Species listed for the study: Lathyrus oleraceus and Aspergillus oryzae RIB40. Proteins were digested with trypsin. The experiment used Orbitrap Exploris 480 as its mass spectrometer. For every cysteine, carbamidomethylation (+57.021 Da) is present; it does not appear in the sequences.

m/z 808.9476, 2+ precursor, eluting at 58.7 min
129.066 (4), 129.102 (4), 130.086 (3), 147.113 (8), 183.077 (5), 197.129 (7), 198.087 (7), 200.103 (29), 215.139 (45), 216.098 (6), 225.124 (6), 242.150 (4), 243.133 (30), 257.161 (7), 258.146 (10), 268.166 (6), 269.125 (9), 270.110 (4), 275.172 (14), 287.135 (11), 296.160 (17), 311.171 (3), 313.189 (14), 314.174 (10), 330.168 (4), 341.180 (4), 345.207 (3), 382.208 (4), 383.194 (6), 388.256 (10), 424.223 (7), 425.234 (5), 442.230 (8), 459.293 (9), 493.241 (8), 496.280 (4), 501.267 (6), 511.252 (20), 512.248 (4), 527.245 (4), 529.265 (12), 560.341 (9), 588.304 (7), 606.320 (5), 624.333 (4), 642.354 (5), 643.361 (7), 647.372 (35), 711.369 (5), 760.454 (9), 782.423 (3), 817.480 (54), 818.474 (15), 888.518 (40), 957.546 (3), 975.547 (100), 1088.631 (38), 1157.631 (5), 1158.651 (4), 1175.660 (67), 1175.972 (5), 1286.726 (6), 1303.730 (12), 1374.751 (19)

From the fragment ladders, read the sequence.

The uncharged mass of the precursor at m/z 808.9476 (2+) is 1615.881 Da.

The y series goes from the C-terminus, and its starting value is water plus a proton (19.018):
y1 147.113: +128.095 = K
y2 275.172: +128.059 = Q
y3 388.256: +113.084 = L/I
y4 459.293: +71.037 = A
y5 560.341: +101.048 = T
y6 647.372: +87.031 = S
y7 760.454: +113.082 = L/I
y8 817.480: +57.026 = G
y9 888.518: +71.038 = A
y10 975.547: +87.029 = S
y11 1088.631: +113.084 = L/I
y12 1175.660: +87.029 = S
y13 1303.730: +128.070 = Q
y14 1374.751: +71.021 = A
From the end of the y ladder to the whole peptide (MH+): 242.14 = tentatively E + L/I, or K + N, order unknown

From the N-terminus, the b series, with one proton (1.007) as its origin:
b2 243.133: +242.126 = tentatively E + L/I, or K + N, order unknown
b3 314.174: +71.041 = A
b4 442.230: +128.056 = Q
b5 529.265: +87.035 = S
b6 642.354: +113.089 = L/I

Reading, N- to C-terminus: [gap 242.126]AQSLSAGLSTALQK (unresolved stretches are given as masses). L is written for L/I.

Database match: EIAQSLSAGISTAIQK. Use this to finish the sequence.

Gap 242.126 -> EI (242.127)
Whole peptide: calculated 1615.878 Da, measured 1615.881.

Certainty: 0.99
Explained peaks:
- 129.066: internal-AG
- 129.102: y1-H2O
- 130.086: y1-NH3
- 147.113: y1
- 198.087: internal-QS-H2O
- 200.103: internal-AQ
- 215.139: a2
- 216.098: internal-QS
- 225.124: b2-H2O
- 242.150: internal-IQ
- 243.133: b2
- 257.161: y2-H2O
- 258.146: y2-NH3
- 269.125: internal-AQS-H2O
- 275.172: y2
- 287.135: internal-AQS
- 296.160: b3-H2O
- 313.189: internal-IAQ
- 314.174: b3
- 388.256: y3
- 424.223: b4-H2O
- 442.230: b4
- 459.293: y4
- 501.267: a5
- 511.252: b5-H2O
- 529.265: b5
- 560.341: y5
- 624.333: b6-H2O
- 642.354: b6
- 643.361: y13-H2O++
- 647.372: y6
- 711.369: b7-H2O
- 760.454: y7
- 817.480: y8
- 888.518: y9
- 957.546: y10-H2O
- 975.547: y10
- 1088.631: y11
- 1158.651: y12-NH3
- 1175.660: y12
- 1303.730: y13
- 1374.751: y14